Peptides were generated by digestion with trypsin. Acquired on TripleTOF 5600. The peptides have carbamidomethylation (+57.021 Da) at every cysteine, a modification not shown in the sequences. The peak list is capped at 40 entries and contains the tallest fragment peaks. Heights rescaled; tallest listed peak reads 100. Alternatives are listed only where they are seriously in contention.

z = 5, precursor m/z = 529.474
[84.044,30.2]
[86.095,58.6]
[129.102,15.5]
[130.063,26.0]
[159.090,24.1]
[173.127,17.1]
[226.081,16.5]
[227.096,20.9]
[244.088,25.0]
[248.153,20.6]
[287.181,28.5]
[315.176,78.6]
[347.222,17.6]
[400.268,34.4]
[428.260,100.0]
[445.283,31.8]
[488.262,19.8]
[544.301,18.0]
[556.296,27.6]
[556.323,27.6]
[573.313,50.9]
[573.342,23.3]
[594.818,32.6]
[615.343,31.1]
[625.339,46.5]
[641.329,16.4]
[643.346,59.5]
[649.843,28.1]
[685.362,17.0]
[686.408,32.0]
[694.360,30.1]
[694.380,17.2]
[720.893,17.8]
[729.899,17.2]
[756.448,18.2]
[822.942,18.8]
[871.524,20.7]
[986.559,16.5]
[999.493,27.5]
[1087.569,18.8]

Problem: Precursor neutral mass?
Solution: Taking the proton mass 1.00728 off the m/z and then multiplying by 5 gives 2642.334 Da.

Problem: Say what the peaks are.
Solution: 84.04 E-H2O immonium, 86.10 L/I immonium, 129.10 y1-H2O+, 159.09 W immonium, 287.18 a3+, 315.18 b3+, 400.27 a4+, 428.26 b4+, 544.30 y10++, 556.30 y5-NH3+, 556.32 b5+, 594.82 y11++, 625.34 b6-H2O+, 643.35 b6+, 649.84 y12-H2O++, 685.36 y13-H2O++, 686.41 y6+, 694.38 y13++, 720.89 y14-H2O++, 729.90 y14++, 756.45 b7+, 822.94 y15++, 871.52 y8+, 986.56 y9+

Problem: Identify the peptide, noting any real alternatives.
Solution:
  RSALQSINEWAAQTTDGKLPEVTK: 0.99

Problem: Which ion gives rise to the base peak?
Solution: m/z: 428.260 | Ion: b4+ | Description: the first 4 residues (RSAL), charge 1+

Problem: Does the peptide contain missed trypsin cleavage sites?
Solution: The enzyme failed to cut after R1 and K18, giving a count of 2.

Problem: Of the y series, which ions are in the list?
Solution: y6, y8, y9, y10, y11, y13, y14 and y15.